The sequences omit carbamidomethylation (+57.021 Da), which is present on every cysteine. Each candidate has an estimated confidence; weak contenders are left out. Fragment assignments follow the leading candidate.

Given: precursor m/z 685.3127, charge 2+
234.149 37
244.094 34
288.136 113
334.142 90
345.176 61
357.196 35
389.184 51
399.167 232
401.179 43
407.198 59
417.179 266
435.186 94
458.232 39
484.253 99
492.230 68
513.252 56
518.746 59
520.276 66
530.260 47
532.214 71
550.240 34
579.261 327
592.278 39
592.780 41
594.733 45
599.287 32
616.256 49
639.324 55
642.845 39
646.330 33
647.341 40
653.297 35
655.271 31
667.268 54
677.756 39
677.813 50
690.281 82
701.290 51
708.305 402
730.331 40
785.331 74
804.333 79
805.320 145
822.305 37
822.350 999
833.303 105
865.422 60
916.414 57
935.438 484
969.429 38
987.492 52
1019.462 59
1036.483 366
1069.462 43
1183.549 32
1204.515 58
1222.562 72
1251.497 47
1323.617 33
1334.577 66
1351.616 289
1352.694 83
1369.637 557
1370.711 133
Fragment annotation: 234.15: y2+ | 492.23: y4+ | 579.26: y5+ | 708.31: y6+ | 822.35: y7+ | 935.44: y8+ | 1036.48: y9+ | 518.75: y9++ | 1183.55: y10+ | 592.28: y10++ | 334.14: b3+ | 435.19: b4+ | 345.18: y3-H2O+ | 804.33: y7-H2O+ | 805.32: y7-NH3+ | 1019.46: y9-NH3+ | 1222.56: y11-H2O+ | 417.18: b4-H2O+ | 530.26: b5-H2O+ | 244.09: int(NE) | 592.78: y10++ isotope
Sequence: EGFTLNESEESK
Reliability: 99%
Elemental formula: C57H88N14O25 | Precursor error: +4.6 ppm | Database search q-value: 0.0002 | Observed mass: 1368.611 Da | Order not fixed by the main ion series: E1-G2, S11-K12

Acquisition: Protein cleavage by trypsin. Measurements were performed with timsTOF Pro as the instrument.